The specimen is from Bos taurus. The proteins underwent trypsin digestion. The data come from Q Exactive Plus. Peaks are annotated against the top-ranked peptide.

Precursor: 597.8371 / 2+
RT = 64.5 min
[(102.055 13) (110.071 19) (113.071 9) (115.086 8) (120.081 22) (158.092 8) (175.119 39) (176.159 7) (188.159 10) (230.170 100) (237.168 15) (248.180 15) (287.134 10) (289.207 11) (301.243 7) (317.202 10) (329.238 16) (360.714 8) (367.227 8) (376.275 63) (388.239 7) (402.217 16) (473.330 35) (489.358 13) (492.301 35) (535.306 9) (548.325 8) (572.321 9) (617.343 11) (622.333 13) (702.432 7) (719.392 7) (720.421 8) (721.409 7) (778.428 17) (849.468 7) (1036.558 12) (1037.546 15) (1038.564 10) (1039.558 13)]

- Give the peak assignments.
  175.119: y1
317.202: b1
388.239: b2
535.306: b3
622.333: b4
721.409: b5
778.428: b6
158.092: y1-NH3
287.134: y2-NH3
289.207: a1
102.055: Imm-E
120.081: Imm-F
230.170: cleaved tag

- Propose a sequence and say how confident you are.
  [TMT6plex]-SAFSVGLER - almost certain, 99%

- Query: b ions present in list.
  b1, b2, b3, b4, b5 and b6.

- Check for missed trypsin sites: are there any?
  Zero.

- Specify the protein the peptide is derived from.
  Adiponectin (ADIPOQ, Q3Y5Z3), residues 108 to 116.

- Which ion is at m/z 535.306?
  At m/z 535.306: b3, corresponding to the first 3 residues (SAF), charge 1+.